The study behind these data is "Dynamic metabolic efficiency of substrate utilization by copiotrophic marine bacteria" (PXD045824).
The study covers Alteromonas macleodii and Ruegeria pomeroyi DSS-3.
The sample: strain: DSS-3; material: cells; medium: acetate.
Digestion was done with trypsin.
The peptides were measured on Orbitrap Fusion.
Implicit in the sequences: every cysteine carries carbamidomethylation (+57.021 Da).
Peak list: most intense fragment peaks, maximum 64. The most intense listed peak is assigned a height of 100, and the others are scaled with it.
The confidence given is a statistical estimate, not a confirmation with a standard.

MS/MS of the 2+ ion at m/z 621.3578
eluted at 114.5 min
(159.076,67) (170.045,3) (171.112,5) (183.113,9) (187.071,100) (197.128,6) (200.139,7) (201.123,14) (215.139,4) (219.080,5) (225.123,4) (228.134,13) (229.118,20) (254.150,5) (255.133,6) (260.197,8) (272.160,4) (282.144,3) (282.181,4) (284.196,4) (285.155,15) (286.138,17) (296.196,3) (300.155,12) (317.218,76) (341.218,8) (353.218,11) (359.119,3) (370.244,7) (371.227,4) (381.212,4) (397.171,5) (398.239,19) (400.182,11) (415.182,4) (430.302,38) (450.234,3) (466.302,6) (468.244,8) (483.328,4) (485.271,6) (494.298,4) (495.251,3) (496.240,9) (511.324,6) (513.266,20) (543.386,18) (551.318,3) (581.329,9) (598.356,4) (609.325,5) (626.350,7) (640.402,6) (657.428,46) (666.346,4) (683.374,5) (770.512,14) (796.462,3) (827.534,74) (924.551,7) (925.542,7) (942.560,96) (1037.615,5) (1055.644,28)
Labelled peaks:
| m/z | ion |
|---|---|
| 187.071 | b2 |
| 942.560 | y9 |
| 317.218 | y3 |
| 827.534 | y8 |
| 159.076 | a2 |
| 657.428 | y6 |
| 430.302 | y4 |
| 1055.644 | y10 |
| 229.118 | internal LD |
| 398.239 | internal GLNL |
| 543.386 | y5 |
| 286.138 | internal LDG |
| 285.155 | internal GLN |
| 201.123 | internal LD-CO |
| 770.512 | y7 |
| 228.134 | internal LN |
| 300.155 | b3 |
| 400.182 | internal DGLN |
| 341.218 | internal LNL |
| 260.197 | y2 |
| 924.551 | y9-H2O |
| 925.542 | y9-NH3 |
| 200.139 | internal LN-CO |
| 640.402 | y6-NH3 |
| 397.171 | b4-H2O |
| 171.112 | internal GL |
| 284.196 | internal LIG |
| 272.160 | a3 |
| 415.182 | b4 |
| 282.144 | b3-H2O |
Candidate: GELDGLNLIGLK
Estimated confidence: 99%
Modifications: none | Elemental formula: C55H96N14O18 | Calculated mass: 1240.7027 Da | Precursor mass error: -1.3 ppm | Share of listed intensity explained: 80% | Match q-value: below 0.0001 | From protein: Acyl-[acyl-carrier-protein]--UDP-N-acetylglucosamine O-acyltransferase (lpxA, Q5LSU3) | Protein's organism: Ruegeria pomeroyi | Neutral mass: 1240.701 Da | Stretches of unproven order: G1-E2, L11-K12